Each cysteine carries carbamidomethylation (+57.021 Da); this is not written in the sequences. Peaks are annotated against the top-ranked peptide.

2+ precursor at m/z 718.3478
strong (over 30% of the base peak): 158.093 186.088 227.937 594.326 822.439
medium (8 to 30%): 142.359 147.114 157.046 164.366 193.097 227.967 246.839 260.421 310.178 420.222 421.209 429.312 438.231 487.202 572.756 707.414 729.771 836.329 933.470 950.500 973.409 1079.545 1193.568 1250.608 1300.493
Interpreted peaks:
y1: 147.11
y2: 310.18
y5: 594.33
y6: 707.41
y7: 822.44
y8: 950.50
y9: 1079.55
y11: 1250.61
b2: 186.09
y3-NH3: 421.21
y8-NH3: 933.47
a2: 158.09
Peptide candidates:
1. NAGNEQDLGVQYK, probability 0.99
Bond coverage: 8 of 12; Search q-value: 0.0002; Neutral mass: 1434.681 Da; Order taken from the database: N1-A2, G3-N4, G9-Q11

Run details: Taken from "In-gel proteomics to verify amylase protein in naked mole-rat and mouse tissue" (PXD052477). The study's record names Mus musculus and Heterocephalus glaber. The study asks how naked mole-rat hearts handle glycogen under anoxia and whether amylase protein is present in naked mole-rat and mouse organs. Heart, liver and brain homogenates from both species were separated by SDS-PAGE, and bands in the expected amylase size ranges were excised and analysed by proteomics to verify amylase. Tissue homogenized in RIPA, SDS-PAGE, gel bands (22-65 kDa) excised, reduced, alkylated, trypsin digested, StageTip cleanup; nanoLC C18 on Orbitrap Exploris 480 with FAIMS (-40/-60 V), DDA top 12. The sample: extract: in-gel tryptic digest. Peptides were produced with trypsin as the protease. How were the spectra acquired? On Orbitrap Exploris 480, using HCD.